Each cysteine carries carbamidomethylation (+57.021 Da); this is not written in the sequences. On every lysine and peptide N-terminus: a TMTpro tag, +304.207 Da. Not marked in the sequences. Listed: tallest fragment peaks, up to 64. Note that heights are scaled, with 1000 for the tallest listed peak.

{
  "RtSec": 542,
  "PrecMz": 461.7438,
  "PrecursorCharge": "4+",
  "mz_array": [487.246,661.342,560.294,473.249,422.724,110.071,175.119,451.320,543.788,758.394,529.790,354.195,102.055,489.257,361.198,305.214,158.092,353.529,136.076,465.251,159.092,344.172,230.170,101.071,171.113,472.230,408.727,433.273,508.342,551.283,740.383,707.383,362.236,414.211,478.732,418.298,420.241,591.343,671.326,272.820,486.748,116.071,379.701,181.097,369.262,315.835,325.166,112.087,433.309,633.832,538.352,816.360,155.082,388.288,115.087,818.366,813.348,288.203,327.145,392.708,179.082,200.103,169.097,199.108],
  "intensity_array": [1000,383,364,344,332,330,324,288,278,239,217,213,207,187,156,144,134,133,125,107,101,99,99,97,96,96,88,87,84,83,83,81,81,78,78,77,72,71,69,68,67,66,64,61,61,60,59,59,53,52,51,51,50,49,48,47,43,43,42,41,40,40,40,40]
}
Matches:
1. MDRHEIPTAQWR, 0.99
Modified residues: only the fixed ones
Molecular formula: C74[13C]7H127N23[15N]2O22S
Theoretical neutral mass: 1842.9484 Da
Error: -1.2 ppm
Organism: Mus musculus
Neutral mass: 1842.946 Da
Peptide ends: one end was not made by the enzyme
Order not shown by the fragments: M1-D2
Assigned peaks: imm. Q at 101.071 | imm. E at 102.055 | imm. H at 110.071 | imm. R-17 at 112.087 | y1-17 at 158.092 | imm. W at 159.092 | internal PT-28 at 171.113 | y1 at 175.119 | internal PT-18 at 181.097 | internal PT at 199.108 | internal AQ at 200.103 | cleaved tag at 305.214 | b5^3+ at 325.166 | y2-17 at 344.172 | b3^2+ at 354.195 | y2 at 361.198 | y6^2+ at 379.701 | b4-17^2+ at 414.211 | b4^2+ at 422.724 | y3-17 at 472.230 | b5-17^2+ at 478.732 | b5^2+ at 487.246 | y3 at 489.257 | b6^2+ at 543.788 | b2 at 551.283 | y4 at 560.294 | b8-18^2+ at 633.832 | y5 at 661.342 | b3 at 707.383 | y6-18 at 740.383 | y6 at 758.394

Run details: The sample was prepared from Mus musculus. Protease for the digest: trypsin. Spectra from Orbitrap Exploris 480, fragmentation method HCD.